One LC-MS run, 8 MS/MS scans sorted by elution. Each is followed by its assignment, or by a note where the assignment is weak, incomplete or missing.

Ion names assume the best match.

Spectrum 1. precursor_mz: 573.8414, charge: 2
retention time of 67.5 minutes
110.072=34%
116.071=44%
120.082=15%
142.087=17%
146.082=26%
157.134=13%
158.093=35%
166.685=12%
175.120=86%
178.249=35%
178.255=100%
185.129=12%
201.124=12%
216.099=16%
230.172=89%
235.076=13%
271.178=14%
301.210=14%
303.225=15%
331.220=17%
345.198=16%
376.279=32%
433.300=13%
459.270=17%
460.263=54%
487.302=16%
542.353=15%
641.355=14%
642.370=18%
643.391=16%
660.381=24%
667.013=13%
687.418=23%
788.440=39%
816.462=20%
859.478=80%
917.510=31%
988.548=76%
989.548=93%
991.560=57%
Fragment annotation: y1+ (175.120), y4+ (487.302), y6+ (687.418), y7+ (816.462), b1+ (331.220), b2+ (460.263), b4+ (660.381), b5+ (788.440), b6+ (859.478), y1-NH3+ (158.093), y2-NH3+ (271.178), b4-H2O+ (642.370), a1+ (303.225), cleaved tag (230.172)
Candidate: (tmt)-TELSQAIR
Conf.: 90%
Theoretical neutral mass: 1145.6607 Da | Protein: DUF456 domain-containing protein (Dhaf_2530, B8FUE3) | Order not shown by the fragments: L3-S4

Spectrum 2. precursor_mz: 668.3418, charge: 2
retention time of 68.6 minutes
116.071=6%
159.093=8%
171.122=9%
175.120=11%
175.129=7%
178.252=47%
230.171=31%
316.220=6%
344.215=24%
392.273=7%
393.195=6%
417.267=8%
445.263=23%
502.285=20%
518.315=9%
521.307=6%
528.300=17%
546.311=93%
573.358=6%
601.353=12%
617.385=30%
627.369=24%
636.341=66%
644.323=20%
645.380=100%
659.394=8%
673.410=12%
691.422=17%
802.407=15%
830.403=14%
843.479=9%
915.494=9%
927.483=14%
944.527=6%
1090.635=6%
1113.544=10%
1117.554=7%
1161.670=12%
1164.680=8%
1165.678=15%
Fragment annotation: y1+ (175.120), y3+ (393.195), b4+ (644.323), b5+ (830.403), y8-CH4SO+ (927.483), a5+ (802.407), parent-CH4SO++ (636.341), imm W (159.093), cleaved tag (230.171)
Candidate: (tmt)-DGNQWIM(ox)AR
Conf.: 60%

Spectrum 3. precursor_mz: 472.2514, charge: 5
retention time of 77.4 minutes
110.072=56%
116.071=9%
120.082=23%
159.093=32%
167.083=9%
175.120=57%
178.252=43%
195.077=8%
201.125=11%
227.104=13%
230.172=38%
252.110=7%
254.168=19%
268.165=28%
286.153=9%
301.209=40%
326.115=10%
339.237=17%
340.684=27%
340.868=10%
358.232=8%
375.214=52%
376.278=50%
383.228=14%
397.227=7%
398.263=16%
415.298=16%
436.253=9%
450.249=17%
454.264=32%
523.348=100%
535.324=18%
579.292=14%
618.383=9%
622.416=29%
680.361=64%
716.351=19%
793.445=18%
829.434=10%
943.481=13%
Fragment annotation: y1+ (175.120), y3+ (450.249), y4+ (579.292), y5+ (716.351), y6+ (829.434), y7+ (943.481), b1+ (301.209), b2+ (398.263), b3+ (535.324), b3++ (268.165), b5++ (375.214), y2-NH3+ (286.153), internal-HN (252.110), imm H (110.072), imm F (120.082), imm W (159.093), cleaved tag (230.172)
Candidate: (tmt)-APHVDIWAGTHNIHEFQR
Conf.: 99%
Theoretical neutral mass: 2356.2028 Da | Protein: tRNA-2-methylthio-N(6)-dimethylallyladenosine synthase (miaB, Q24X58) | Order not shown by the fragments: V4-D5, I6-H11, F16-Q17

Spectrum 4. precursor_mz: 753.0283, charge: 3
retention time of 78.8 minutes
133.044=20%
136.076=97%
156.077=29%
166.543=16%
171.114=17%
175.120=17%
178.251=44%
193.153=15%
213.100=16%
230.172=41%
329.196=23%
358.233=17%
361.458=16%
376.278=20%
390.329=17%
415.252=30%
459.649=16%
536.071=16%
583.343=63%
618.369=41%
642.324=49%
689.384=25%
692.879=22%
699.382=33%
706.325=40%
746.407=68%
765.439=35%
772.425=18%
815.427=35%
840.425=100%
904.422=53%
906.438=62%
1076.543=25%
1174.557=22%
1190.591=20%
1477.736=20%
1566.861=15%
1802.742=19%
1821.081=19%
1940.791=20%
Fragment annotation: y1+ (175.120), y6+ (706.325), y8+ (904.422), b1+ (358.233), b2+ (415.252), b4+ (583.343), b5+ (746.407), b6+ (906.438), b8+ (1076.543), b10+ (1190.591), y3-CH4SO+ (329.196), y6-CH4SO+ (642.324), y8-CH4SO+ (840.425), y12-CH4SO+ (1174.557), imm C(cam) (133.044), imm Y (136.076), cleaved tag (230.172)
Candidate: (tmt)-QGPAYC(cam)LGGGYPTPTDAM(ox)R
Conf.: 99%
Theoretical neutral mass: 2256.0506 Da | Protein: Hydantoinase/oxoprolinase (Dhaf_2734, B8FWE8) | Order not shown by the fragments: P3-A4, L7-G8, P12-T13, P14-M18

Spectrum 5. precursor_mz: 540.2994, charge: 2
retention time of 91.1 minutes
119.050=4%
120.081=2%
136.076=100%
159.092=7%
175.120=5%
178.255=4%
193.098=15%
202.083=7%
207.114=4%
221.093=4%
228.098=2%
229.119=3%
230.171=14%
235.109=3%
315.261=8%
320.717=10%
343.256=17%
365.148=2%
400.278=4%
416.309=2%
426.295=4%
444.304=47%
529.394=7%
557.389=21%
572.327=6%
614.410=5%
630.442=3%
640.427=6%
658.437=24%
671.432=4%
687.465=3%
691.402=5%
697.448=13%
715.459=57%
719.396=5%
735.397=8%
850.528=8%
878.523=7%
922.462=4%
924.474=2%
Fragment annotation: y1+ (175.120), y6+ (735.397), b4+ (572.327), b5+ (719.396), a5+ (691.402), imm F (120.081), imm W (159.092), cleaved tag (230.171)
Candidate: (tmt)-DGLGFWR
Conf.: 70%

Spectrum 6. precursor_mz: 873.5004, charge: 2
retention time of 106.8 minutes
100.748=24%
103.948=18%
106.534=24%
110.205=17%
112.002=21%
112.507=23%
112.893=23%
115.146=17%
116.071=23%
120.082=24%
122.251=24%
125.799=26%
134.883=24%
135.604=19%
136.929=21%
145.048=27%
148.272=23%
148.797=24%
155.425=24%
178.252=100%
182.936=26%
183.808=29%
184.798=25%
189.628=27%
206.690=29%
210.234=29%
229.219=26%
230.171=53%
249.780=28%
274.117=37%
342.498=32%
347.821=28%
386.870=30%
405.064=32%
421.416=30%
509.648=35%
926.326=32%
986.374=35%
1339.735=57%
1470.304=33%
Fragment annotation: no assignments
Candidate: unassigned

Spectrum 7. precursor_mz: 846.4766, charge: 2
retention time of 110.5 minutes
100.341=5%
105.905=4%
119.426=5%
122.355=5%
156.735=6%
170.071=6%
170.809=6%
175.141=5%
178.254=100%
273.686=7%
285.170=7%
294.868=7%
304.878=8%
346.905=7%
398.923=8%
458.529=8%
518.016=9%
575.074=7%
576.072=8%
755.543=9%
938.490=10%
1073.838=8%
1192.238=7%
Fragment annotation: no assignments
Candidate: not identified

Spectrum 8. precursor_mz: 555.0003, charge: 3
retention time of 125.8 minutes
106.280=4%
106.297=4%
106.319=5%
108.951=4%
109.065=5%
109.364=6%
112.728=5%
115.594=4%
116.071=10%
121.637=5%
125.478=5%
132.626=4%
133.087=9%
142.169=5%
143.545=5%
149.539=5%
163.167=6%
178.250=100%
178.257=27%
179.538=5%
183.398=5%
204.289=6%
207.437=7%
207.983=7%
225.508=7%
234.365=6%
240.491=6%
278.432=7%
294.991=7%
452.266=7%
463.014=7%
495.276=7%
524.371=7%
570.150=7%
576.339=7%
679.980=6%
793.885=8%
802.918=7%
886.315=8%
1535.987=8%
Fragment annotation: no assignments
Candidate: no confident match

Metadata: The sample material stems from Desulfitobacterium hafniense DCB-2. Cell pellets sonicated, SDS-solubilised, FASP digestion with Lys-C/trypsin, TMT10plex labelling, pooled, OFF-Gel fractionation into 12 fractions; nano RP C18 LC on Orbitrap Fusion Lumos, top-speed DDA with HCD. Conditions of this sample: strain: DCB-2; material: cells; extract: OFF-Gel peptide fraction; fraction: 08. Proteins were cut into peptides with trypsin. Fragmentation: HCD; instrument: Orbitrap Fusion Lumos.